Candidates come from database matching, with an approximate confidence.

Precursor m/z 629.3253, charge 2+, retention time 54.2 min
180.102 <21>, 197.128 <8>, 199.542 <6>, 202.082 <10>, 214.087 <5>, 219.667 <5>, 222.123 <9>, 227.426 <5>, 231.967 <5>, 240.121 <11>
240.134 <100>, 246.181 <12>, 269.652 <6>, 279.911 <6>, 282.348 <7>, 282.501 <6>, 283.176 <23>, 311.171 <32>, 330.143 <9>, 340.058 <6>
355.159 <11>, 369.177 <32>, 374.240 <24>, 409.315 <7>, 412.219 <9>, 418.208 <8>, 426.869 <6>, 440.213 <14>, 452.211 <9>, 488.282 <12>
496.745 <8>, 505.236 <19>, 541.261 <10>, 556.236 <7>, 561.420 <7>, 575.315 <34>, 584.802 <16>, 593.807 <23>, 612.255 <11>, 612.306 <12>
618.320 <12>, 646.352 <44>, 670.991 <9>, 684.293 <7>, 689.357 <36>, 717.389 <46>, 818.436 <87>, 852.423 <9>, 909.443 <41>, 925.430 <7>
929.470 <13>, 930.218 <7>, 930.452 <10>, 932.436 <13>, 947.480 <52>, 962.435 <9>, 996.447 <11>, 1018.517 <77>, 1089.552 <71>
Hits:
* APAAETAASNGAVK (confidence 99%)
PTMs: none
Chemical formula: C52H88N16O20
Matched intensity: 68%
Backbone bonds with an ion: 11 of 13
Organism: Chlorobaculum tepidum
Fragment matches:
| m/z | ion |
|---|---|
| 202.082 | int SN |
| 222.123 | b3-H2O |
| 240.134 | b3 |
| 246.181 | y2 |
| 283.176 | a4 |
| 311.171 | b4 |
| 330.143 | int ASNG |
| 369.177 | int PAAE |
| 374.240 | y4 |
| 412.219 | a5 |
| 440.213 | b5 |
| 488.282 | y5 |
| 541.261 | b6 |
| 575.315 | y6 |
| 584.802 | y13-H2O++ |
| 593.807 | y13++ |
| 646.352 | y7 |
| 717.389 | y8 |
| 818.436 | y9 |
| 929.470 | y10-H2O |
| 930.452 | y10-NH3 |
| 947.480 | y10 |
| 1018.517 | y11 |
| 1089.552 | y12 |

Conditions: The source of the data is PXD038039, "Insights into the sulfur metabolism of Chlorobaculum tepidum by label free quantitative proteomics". Biological source: Chlorobaculum tepidum TLS. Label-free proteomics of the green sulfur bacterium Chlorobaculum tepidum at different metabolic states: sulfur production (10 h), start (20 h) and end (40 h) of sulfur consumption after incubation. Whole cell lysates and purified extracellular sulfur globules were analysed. The sample: material: whole cell lysate; time: 40 hours post incubation. Proteolysis: trypsin. MS/MS fragmentation: HCD.